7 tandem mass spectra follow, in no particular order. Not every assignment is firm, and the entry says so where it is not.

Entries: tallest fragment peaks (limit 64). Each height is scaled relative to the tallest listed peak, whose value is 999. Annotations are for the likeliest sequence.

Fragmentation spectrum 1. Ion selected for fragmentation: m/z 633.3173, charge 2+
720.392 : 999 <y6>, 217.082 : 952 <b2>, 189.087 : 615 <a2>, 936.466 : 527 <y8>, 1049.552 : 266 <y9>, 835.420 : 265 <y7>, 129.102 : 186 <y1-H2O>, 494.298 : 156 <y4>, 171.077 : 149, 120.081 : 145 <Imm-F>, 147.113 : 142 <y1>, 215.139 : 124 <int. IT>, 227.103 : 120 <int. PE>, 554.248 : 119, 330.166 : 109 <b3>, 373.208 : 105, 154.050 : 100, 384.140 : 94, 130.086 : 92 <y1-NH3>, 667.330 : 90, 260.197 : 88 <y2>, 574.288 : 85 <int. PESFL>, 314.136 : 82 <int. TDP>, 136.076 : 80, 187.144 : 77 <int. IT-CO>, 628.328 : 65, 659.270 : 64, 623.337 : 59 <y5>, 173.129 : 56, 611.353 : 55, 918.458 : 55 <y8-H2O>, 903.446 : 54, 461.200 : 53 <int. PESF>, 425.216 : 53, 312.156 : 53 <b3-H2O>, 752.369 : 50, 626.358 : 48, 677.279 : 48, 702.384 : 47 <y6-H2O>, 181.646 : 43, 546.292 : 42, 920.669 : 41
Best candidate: SEITDPESFLK (0.99)

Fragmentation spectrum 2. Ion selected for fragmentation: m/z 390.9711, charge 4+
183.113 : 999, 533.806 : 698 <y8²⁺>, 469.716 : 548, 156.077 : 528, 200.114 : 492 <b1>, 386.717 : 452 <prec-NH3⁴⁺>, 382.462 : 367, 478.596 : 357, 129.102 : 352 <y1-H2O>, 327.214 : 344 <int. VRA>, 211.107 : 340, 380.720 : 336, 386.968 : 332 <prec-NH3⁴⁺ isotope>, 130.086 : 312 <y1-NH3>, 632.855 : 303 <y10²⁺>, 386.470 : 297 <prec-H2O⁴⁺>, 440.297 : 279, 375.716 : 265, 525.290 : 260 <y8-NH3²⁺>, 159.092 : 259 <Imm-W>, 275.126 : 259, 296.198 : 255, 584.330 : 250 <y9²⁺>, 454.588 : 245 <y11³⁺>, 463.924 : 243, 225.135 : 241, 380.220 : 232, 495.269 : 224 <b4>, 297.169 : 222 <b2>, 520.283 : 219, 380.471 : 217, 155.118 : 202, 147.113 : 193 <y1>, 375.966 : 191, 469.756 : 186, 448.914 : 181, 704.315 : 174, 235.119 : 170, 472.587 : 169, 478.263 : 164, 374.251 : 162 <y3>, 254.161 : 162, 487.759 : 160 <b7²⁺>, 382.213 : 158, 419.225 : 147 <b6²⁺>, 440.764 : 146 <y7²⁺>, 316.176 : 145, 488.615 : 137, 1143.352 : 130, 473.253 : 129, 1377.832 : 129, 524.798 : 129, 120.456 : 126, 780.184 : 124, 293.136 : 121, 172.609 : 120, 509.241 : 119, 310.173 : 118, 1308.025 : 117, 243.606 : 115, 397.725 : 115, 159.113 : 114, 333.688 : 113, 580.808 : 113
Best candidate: (carb)-RPPTWRHNVRAK (0.75)

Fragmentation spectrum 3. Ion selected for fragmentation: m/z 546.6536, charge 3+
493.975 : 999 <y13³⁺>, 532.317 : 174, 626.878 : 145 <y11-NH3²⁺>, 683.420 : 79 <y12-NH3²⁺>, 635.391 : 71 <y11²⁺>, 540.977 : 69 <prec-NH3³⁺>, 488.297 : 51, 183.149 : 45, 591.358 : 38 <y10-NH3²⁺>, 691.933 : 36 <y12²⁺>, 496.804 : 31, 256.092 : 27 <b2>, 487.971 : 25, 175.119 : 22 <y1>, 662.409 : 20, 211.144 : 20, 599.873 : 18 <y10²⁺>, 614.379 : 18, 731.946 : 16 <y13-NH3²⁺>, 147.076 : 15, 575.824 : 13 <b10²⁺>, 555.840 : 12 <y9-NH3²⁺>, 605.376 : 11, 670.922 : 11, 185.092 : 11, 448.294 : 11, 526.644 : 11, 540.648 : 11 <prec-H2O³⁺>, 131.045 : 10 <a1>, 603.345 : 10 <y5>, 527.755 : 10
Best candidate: (carb)-DPLAALRVRDILSR (0.35)

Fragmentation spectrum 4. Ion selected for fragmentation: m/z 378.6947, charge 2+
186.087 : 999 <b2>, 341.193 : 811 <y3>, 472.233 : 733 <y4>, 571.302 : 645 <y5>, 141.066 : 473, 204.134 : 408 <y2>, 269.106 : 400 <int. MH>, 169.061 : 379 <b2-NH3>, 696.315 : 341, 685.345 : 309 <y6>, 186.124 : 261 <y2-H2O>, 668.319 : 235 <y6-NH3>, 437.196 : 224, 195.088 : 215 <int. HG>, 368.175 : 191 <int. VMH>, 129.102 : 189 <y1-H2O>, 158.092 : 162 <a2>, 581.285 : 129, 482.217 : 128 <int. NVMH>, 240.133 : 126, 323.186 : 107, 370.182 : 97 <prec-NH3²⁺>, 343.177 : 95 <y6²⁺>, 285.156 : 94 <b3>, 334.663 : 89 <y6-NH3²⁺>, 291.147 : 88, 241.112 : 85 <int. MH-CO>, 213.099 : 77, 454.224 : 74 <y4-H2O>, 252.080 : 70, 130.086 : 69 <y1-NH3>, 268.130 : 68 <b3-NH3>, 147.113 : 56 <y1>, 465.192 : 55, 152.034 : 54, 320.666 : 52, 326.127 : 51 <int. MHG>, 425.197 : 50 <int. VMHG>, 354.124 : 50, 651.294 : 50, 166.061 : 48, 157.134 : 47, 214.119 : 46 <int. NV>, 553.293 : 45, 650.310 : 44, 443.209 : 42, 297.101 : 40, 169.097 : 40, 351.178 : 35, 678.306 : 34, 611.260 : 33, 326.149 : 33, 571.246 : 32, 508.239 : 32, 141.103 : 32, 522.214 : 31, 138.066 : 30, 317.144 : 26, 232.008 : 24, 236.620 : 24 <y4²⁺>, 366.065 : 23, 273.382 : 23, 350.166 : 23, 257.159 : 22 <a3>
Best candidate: ANVMHGK (0.99)

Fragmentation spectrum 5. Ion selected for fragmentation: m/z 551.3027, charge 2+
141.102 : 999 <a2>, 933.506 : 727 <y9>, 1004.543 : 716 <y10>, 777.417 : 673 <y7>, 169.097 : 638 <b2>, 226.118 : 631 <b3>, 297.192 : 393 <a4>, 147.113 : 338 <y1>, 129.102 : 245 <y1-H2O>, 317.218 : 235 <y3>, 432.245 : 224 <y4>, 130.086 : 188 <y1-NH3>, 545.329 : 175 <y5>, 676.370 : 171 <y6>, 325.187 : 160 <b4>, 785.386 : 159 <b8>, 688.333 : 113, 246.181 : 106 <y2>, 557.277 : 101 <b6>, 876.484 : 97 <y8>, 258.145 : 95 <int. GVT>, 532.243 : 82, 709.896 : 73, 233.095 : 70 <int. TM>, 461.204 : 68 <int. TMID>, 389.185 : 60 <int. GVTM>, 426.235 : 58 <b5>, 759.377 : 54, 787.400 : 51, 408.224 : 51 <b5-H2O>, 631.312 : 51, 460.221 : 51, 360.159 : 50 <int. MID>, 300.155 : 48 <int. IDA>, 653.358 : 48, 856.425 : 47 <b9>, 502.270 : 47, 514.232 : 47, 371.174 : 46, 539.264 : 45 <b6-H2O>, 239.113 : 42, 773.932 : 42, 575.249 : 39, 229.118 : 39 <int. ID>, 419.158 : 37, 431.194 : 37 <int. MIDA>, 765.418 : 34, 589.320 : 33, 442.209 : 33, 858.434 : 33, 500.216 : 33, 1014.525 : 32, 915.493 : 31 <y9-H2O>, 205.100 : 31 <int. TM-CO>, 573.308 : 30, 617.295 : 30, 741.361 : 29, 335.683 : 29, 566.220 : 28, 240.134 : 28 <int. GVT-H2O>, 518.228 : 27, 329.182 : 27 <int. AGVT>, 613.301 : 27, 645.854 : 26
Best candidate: PAGVTMIDAVK (0.99)

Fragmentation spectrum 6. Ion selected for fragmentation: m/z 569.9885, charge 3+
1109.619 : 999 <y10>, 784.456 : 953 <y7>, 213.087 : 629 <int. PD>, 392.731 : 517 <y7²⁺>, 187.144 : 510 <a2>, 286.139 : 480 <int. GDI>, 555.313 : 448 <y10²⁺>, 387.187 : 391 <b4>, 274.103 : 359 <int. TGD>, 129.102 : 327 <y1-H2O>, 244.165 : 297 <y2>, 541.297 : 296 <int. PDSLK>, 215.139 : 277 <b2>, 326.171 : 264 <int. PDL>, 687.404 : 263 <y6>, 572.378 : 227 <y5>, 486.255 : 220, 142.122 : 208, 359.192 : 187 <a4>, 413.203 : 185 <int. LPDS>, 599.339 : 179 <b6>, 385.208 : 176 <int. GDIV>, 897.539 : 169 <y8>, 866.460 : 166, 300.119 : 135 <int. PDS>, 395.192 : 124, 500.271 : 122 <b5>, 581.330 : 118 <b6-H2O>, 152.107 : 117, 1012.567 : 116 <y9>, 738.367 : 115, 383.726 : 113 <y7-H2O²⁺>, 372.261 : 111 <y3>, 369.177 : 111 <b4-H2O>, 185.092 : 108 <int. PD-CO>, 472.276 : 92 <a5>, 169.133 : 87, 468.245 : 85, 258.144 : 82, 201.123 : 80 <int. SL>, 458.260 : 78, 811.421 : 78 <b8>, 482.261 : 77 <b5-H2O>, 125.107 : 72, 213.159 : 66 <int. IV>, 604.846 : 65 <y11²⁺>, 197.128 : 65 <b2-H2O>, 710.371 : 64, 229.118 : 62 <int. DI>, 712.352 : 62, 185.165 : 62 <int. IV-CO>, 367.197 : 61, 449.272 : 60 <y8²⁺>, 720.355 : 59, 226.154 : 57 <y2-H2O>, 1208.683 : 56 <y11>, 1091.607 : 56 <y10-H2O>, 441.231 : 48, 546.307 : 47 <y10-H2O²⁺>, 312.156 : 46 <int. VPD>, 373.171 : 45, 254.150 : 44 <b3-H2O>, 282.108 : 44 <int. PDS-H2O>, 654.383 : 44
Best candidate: LTGDIVPDLPDSLKPK (0.99)

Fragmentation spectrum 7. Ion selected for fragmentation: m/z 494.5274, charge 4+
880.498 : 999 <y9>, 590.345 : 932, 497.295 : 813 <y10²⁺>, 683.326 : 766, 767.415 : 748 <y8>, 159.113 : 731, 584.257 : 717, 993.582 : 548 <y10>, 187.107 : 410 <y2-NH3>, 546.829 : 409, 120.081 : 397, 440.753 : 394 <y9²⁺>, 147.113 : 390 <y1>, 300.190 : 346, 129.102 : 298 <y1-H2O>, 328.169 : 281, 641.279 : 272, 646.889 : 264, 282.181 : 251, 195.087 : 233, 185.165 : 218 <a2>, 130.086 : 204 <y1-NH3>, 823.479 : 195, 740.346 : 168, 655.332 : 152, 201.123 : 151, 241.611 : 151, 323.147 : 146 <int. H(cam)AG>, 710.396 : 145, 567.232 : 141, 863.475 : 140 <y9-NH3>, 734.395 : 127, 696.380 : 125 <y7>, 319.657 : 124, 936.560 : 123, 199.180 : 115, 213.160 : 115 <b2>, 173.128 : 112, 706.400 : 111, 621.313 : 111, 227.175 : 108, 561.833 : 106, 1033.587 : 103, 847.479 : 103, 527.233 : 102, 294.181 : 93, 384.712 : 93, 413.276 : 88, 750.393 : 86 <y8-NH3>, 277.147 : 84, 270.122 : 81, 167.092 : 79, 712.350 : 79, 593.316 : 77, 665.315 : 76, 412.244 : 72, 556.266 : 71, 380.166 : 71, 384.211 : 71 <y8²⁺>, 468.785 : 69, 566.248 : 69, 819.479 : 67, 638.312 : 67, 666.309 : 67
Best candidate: VLYLHNNQLLAGGLH(cam)AGK (0.35)

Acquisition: The peptides result from digestion with trypsin. The fragmentation method was HCD, and the measurements were made on Orbitrap Exploris 480.